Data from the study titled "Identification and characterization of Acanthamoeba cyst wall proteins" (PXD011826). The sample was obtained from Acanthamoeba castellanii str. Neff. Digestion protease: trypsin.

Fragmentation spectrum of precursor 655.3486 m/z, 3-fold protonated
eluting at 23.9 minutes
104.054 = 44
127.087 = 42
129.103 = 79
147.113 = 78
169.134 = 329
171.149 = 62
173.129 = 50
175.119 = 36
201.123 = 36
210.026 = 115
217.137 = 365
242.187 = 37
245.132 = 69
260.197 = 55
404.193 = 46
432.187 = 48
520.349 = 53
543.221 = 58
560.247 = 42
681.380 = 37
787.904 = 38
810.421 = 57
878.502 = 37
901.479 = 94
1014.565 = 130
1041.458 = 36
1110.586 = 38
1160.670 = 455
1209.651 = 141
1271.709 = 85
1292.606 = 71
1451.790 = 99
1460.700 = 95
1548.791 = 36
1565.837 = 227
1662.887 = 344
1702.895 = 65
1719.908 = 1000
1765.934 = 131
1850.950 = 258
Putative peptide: IMGPNYQPGKKDDLFIK
Assignment confidence: very high, 99%
Molecular formula: C90H142N22O25S
Precursor error: +0.1 ppm
Intensity explained: 66%
Cleavages seen: 10 of 16
Source protein: Eukaryotic translation elongation factor 2, putative (ACA1_220140, L8GT20)
Position in protein: 411-427
Precursor neutral mass: 1963.024 Da
Labelled peaks: y1+ = 147.113 | y2+ = 260.197 | y4+ = 520.349 | y7+ = 878.502 | y10+ = 1160.670 | y12+ = 1451.790 | y13+ = 1565.837 | y14+ = 1662.887 | y15+ = 1719.908 | y16+ = 1850.950 | b2+ = 245.132 | y1-H2O+ = 129.103 | y2-H2O+ = 242.187 | y11-NH3+ = 1271.709 | y15-NH3+ = 1702.895 | a2+ = 217.137 | int. GPNY = 432.187 | immonium M = 104.054